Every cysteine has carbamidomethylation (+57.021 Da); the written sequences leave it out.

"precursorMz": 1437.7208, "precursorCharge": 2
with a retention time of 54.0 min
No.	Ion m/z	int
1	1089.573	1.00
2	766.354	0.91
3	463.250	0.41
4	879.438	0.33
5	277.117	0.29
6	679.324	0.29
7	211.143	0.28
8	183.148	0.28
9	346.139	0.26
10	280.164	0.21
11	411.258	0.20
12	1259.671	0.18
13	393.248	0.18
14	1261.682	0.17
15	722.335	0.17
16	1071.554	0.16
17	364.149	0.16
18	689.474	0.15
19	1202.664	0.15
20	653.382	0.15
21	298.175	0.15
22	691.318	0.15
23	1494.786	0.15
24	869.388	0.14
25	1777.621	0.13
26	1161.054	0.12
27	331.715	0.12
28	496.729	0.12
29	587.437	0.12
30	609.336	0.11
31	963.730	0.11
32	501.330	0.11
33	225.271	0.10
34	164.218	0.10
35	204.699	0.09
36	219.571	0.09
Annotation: 183.148 PL-CO internal, 211.143 PL internal, 277.117 b2, 280.164 PLS-H2O internal, 298.175 PLS internal, 346.139 b3-H2O, 364.149 b3, 411.258 PLSL internal, 463.250 y5, 653.382 PLSLLE internal, 679.324 y7, 766.354 y8, 879.438 y9, 1071.554 y11-H2O, 1089.573 y11, 1202.664 y12, 1259.671 y13
Putative peptide: FESFPLSLLEAM[+15.9949]SFGLPIISTDTGGTK - probable
Precursor error: -4.8 ppm
Bonds covered: 9 of 26
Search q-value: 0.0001
Residues the ladder does not order: F1-E2, F4-F14, P17-I18, T21-D22, T23-K27

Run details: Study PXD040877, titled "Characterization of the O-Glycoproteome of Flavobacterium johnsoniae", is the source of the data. Sampled organism(s): Flavobacterium johnsoniae UW101. Proteins were proteolysed with trypsin. The instrument used was Orbitrap Fusion Lumos.